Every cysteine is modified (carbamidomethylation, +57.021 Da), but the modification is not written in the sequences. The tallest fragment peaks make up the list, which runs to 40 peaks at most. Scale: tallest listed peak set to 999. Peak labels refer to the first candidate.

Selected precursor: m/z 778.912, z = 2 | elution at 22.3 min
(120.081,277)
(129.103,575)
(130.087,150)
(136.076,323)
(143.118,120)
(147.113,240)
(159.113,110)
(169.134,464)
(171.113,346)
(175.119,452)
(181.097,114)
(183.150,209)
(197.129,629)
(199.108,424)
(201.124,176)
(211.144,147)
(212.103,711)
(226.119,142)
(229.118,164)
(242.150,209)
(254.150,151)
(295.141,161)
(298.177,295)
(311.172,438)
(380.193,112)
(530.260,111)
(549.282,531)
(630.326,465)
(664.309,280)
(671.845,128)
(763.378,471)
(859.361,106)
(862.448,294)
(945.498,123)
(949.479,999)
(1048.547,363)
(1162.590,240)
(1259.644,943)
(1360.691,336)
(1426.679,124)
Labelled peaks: -
Suggested sequence: unidentified
Precursor neutral mass: 1555.809 Da

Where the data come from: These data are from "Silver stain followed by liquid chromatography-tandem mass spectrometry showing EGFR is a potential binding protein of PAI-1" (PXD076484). The specimen is from Homo sapiens. Sample conditions: strain: Panc-1; material: pancreatic ductal adenocarcinoma cells; treatment: pull-down with bait Flag-PAI-1; extract: anti-Flag immunoprecipitate. Proteolytic enzyme: trypsin. Spectra were acquired by HCD fragmentation; the instrument was Q Exactive Plus.